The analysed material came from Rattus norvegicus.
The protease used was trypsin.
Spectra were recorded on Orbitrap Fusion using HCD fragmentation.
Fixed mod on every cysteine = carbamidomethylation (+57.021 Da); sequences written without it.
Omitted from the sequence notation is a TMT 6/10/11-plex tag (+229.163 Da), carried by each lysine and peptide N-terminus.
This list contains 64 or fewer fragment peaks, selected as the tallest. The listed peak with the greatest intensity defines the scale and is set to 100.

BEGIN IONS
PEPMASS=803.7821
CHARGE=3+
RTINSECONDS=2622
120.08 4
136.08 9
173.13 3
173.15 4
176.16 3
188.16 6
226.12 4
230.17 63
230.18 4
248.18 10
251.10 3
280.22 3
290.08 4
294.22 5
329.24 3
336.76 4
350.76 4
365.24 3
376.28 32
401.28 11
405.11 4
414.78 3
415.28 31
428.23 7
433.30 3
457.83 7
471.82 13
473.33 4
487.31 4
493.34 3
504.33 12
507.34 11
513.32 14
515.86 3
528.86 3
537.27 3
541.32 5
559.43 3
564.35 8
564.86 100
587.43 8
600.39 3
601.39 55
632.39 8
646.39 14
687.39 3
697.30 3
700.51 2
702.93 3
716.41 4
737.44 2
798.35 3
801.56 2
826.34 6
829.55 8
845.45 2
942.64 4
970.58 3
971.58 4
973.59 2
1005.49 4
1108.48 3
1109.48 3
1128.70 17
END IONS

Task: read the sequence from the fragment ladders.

In neutral form, the 3+ precursor at m/z 803.7821 has a mass of 2408.324 Da.

Stepping through the y ions from the C-terminus, beginning from water plus a proton (19.018):
y1 376.28: +357.26 = K(+229.16)
y2 504.33: +128.05 = Q
y3 601.39: +97.06 = P
y4 716.41: +115.02 = D
y5 845.45: +129.04 = E
y6 1005.49: +160.04 = C(+57.02)
Mass difference, last y ion to MH+: 1403.84 = an open gap

b fragments, read from the N-terminus, starting with one proton (1.007):
b1 587.43: +586.42 = K(+229.16) with the terminal +229.16
b2 700.51: +113.08 = L/I
b3 829.55: +129.04 = E
b4 942.64: +113.09 = L/I
b(n) 1128.70: +186.06 = perhaps W, or A + D, or E + G (order unknown)

Given the precursor mass, the b ion at 1128.70 and the y ion at 1005.49 break bonds that are 276.15 apart: perhaps L/I + Y (order unknown)

Reading, N- to C-terminus: KLEL{186.06}{276.15}CEDPQK (unresolved stretches are given as masses). I and L are not distinguished.

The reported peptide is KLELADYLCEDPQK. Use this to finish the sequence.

The gap of 186.06 is AD, calculated 186.064.
The gap of 276.15 is YL, calculated 276.147.
Whole peptide: calculated 2408.323 Da, measured 2408.324.

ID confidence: high
Annotation:
| m/z | ion |
|---|---|
| 564.86 | b6 2+ |
| 230.17 | cleaved tag |
| 601.39 | y3 |
| 376.28 | y1 |
| 415.28 | b3 2+ |
| 1128.70 | b6 |
| 646.39 | b7 2+ |
| 471.82 | b4 2+ |
| 504.33 | y2 |
| 507.34 | b5 2+ |
| 136.08 | immonium Y |
| 829.55 | b3 |
| 587.43 | b1 |
| 294.22 | b1 2+ |
| 1005.49 | y6 |
| 226.12 | PQ internal |
| 942.64 | b4 |
| 487.31 | y2-NH3 |
| 350.76 | b2 2+ |
| 716.41 | y4 |
| 405.11 | CED internal |
| 290.08 | CE internal |
| 559.43 | a1 |
| 702.93 | b8 2+ |
| 700.51 | b2 |
| 801.56 | a3 |
| 845.45 | y5 |